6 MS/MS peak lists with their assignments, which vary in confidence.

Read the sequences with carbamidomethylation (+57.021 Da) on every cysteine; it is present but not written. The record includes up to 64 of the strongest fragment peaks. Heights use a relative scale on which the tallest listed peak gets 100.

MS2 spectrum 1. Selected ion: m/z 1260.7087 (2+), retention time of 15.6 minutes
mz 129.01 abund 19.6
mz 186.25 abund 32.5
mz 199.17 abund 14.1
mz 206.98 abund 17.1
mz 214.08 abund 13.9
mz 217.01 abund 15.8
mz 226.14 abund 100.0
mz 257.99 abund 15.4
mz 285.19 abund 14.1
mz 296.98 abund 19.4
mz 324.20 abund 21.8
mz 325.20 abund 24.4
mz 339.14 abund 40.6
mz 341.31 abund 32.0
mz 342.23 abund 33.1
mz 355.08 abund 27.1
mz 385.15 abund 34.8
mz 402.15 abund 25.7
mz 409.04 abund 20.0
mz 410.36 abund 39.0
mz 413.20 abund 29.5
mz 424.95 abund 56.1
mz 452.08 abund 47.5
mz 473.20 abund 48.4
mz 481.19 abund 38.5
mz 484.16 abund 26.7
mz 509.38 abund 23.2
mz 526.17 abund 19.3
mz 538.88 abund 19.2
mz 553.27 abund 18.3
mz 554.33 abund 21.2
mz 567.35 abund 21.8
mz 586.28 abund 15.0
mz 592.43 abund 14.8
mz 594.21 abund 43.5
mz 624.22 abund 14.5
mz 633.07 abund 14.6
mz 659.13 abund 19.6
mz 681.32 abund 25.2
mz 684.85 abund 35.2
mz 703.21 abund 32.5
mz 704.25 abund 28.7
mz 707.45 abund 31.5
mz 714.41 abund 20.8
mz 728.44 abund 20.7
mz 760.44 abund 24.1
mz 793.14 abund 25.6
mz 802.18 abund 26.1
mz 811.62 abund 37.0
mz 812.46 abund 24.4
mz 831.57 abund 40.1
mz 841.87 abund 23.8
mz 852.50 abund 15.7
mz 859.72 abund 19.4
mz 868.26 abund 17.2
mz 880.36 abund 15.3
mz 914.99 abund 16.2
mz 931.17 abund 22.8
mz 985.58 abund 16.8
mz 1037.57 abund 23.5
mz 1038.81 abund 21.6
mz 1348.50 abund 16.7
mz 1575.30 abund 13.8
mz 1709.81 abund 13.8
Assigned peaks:
129.01 y1-H2O
285.19 b3
385.15 a4 or y4-NH3
402.15 y4
413.20 b4
473.20 y5
484.16 a5
586.28 y6
684.85 b13(2+)
714.41 y7
728.44 b7
811.62 y8
812.46 y8 13C
831.57 y16(2+)
1037.57 y10
1709.81 b16
Putative peptide: VKGQVSEMAVLLIDPEPQIAALAK (very strong, 99%)
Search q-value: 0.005 | Precursor neutral mass: 2519.403 Da | Order taken from the database: V1-G3, V5-E7, A9-I13, P15-E16, A21-K24

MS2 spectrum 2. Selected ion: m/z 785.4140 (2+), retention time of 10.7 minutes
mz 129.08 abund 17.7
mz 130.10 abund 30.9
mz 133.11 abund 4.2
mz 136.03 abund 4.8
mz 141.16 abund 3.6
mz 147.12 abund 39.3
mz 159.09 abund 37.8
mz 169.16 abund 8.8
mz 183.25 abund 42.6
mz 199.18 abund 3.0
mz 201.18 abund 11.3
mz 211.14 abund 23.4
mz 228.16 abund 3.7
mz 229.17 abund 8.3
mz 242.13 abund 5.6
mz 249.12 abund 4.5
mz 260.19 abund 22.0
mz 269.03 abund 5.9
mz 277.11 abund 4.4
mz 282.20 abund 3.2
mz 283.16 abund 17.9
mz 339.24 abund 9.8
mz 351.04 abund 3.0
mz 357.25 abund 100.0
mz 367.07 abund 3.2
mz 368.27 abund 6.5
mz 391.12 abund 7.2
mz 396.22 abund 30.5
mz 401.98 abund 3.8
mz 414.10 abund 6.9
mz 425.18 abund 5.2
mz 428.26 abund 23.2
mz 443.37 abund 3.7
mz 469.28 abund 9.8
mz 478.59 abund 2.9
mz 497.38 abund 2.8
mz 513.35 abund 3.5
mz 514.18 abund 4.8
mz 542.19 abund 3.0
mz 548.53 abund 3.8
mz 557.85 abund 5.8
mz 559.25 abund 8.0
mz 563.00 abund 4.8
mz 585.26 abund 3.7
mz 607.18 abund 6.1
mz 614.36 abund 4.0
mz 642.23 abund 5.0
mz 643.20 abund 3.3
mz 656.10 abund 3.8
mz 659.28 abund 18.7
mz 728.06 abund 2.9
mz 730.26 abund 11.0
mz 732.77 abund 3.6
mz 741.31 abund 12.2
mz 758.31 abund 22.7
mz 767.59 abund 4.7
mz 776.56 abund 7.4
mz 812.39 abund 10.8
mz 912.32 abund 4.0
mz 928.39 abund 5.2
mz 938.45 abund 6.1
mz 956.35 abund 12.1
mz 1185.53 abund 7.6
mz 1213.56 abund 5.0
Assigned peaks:
129.08 y1-H2O
130.10 y1-NH3
147.12 y1
159.09 imm(W)
201.18 a2
211.14 b2-H2O
229.17 b2
242.13 y2-H2O
260.19 y2
339.24 y3-H2O
357.25 y3
428.26 y4
614.36 y5
642.23 b5-NH3
659.28 b5
728.06 y12(2+)
730.26 a6
741.31 b6-NH3
758.31 b6
776.56 p-H2O(2+)
812.39 y7
938.45 b8-H2O
956.35 b8
1185.53 a10
1213.56 b10
Putative peptide: DLCNRVPTWAPLK (very strong, 99%)
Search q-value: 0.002 | Precursor neutral mass: 1568.813 Da | Order taken from the database: C3-R5, P7-T8

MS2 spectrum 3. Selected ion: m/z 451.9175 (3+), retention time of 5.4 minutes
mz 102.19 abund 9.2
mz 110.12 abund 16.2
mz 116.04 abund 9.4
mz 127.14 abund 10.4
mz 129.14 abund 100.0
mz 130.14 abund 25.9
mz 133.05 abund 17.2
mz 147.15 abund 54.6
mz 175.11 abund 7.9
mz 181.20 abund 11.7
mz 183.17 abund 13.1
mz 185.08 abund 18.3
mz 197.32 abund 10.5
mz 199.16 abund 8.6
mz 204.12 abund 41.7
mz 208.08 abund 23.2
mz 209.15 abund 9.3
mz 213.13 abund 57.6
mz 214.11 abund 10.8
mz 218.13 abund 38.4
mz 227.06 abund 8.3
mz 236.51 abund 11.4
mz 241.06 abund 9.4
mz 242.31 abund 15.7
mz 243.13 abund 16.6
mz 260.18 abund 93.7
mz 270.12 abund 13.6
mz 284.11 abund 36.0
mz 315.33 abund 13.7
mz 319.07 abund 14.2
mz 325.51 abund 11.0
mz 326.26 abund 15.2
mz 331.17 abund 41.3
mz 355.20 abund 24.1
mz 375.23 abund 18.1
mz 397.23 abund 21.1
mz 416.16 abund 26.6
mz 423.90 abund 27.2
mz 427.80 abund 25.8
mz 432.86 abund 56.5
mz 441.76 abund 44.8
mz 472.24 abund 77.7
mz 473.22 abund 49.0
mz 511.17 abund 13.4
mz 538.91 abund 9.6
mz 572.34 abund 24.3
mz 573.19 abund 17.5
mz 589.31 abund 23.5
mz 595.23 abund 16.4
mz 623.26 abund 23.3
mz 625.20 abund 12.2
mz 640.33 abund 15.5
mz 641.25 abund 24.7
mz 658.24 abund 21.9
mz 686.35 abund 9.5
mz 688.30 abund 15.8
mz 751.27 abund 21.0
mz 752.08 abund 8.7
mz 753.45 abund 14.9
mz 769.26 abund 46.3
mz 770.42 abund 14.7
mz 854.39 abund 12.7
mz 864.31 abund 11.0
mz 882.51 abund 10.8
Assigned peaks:
129.14 y1-H2O
147.15 y1
208.08 b3(2+)
241.06 b2-H2O
243.13 y2-NH3
260.18 y2
375.23 y3
432.86 b7-H2O(2+)
441.76 b7(2+)
472.24 y4
538.91 b9-H2O(2+)
623.26 b5-H2O
641.25 b5
769.26 b6
770.42 b6 13C
882.51 b7
Putative peptide: EERPEKIPDLK (very strong, 99%)
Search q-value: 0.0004 | Precursor neutral mass: 1352.731 Da | Order taken from the database: E1-R3, P4-E5

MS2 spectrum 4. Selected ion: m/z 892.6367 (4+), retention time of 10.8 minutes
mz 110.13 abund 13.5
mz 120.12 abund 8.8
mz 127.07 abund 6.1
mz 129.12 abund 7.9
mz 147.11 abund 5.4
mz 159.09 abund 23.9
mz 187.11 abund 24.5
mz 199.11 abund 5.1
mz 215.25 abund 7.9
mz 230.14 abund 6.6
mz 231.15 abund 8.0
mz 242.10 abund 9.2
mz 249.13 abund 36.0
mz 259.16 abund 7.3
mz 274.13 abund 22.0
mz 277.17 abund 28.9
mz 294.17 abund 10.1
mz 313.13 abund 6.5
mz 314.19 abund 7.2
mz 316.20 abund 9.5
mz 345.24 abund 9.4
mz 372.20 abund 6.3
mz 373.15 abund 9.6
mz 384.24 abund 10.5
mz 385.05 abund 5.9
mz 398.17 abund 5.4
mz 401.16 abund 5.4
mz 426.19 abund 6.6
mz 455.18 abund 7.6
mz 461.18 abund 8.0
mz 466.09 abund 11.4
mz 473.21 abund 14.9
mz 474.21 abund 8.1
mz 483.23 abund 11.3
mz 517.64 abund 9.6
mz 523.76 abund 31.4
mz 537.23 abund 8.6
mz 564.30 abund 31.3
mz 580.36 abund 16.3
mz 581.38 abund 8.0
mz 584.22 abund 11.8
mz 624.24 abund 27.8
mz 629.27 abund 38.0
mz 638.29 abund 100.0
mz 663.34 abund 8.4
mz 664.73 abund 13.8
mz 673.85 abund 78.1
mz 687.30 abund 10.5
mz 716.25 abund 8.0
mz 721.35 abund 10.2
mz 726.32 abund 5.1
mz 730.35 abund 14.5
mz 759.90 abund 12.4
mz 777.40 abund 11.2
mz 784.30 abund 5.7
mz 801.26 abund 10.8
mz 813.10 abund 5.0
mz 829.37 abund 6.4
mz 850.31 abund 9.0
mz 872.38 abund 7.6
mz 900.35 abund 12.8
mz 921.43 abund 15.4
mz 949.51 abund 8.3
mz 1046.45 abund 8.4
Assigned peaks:
110.13 imm(H)
120.12 imm(F)
129.12 y1-H2O
147.11 y1
159.09 imm(W)
249.13 a2
259.16 b2-H2O
277.17 b2
294.17 y2
372.20 b3-H2O
466.09 y4
473.21 b4-H2O
537.23 y5
638.29 b12(2+)
663.34 b6
813.10 y14(2+)
872.38 y15-H2O(2+)
Putative peptide: EFITGDVEPTDAESEWHSENEEEEKLAGDM(+15.99)K (weak, 60%)
Precursor neutral mass: 3566.518 Da

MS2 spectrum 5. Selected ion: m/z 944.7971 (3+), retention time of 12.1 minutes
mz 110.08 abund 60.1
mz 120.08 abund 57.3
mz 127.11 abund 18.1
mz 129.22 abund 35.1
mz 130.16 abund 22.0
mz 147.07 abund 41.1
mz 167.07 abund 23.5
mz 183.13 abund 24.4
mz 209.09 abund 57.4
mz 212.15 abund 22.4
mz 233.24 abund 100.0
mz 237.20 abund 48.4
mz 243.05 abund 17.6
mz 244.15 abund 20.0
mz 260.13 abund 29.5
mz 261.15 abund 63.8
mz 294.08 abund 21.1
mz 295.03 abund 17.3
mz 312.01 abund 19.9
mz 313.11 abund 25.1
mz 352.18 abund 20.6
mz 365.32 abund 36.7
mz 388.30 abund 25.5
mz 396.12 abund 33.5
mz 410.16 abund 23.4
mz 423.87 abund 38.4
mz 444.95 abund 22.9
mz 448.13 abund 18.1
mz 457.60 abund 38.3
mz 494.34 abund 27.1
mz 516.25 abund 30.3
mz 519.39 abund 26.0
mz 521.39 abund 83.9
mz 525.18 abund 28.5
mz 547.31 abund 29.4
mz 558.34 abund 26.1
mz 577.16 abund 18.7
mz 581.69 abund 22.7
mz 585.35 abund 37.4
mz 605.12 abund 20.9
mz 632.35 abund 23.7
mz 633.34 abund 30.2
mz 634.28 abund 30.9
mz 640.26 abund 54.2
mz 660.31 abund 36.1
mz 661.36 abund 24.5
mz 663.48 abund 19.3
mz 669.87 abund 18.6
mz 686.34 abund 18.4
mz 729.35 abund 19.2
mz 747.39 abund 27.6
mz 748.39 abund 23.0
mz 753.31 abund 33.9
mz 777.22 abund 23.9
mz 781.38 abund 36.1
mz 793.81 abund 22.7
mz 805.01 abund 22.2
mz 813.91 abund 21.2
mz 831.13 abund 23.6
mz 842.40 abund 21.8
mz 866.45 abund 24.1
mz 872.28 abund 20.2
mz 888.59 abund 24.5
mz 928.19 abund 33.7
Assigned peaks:
120.08 imm(F)
147.07 y1
260.13 y2
388.30 y4
640.26 b14(2+)
729.35 y17(2+)
753.31 b17(2+)
831.13 b18(2+)
866.45 b19(2+)
Putative peptide: MAAAAGNRASSSGFPGARATSPEAGGGGGALK (strong, 90%)
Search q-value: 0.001 | Precursor neutral mass: 2831.369 Da | Order taken from the database: M1-F14, G16-A17, T20-G28, G29-A30

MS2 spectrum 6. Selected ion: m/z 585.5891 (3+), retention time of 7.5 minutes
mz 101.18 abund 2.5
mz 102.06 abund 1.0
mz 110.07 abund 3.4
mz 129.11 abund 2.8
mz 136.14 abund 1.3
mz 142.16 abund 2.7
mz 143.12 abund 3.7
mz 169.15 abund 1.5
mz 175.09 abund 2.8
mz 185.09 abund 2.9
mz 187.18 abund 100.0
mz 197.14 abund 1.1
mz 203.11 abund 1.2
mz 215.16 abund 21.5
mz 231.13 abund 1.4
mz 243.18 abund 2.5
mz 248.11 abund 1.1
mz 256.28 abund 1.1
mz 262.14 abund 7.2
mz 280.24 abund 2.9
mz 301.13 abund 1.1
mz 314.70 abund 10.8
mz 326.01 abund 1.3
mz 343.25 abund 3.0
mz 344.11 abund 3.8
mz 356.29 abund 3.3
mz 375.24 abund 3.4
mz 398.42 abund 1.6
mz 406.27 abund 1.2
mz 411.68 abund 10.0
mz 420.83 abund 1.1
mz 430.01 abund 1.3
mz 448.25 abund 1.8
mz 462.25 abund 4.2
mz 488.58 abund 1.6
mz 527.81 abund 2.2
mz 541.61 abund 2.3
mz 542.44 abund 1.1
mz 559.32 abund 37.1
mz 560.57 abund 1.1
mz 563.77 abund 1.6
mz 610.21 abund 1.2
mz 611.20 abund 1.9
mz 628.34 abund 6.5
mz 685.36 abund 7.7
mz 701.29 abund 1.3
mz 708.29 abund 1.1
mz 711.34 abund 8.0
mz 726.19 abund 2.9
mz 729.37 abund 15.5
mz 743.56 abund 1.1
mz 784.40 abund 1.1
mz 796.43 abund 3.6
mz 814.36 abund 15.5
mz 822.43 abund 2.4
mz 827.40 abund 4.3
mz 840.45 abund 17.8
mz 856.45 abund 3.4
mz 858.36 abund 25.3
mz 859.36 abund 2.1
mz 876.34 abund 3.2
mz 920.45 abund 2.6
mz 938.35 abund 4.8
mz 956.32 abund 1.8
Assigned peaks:
175.09 y1
187.18 b2
411.68 b11-H2O(2+)
822.43 b11-H2O
840.45 b11
858.36 y9
859.36 y9 13C
Putative peptide: ADDAGAAGGPGGPGGPGM(+15.99)GNR (strong, 85%)
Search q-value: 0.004 | Precursor neutral mass: 1753.745 Da | Order taken from the database: A1-D2, D3-G11, P13-N20

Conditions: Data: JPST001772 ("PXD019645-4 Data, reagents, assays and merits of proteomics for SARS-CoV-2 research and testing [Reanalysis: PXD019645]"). Proteolysis was carried out with trypsin. Instrument for these spectra: Orbitrap Fusion Lumos. Low-resolution MS/MS; allow 0.5 m/z on fragment masses.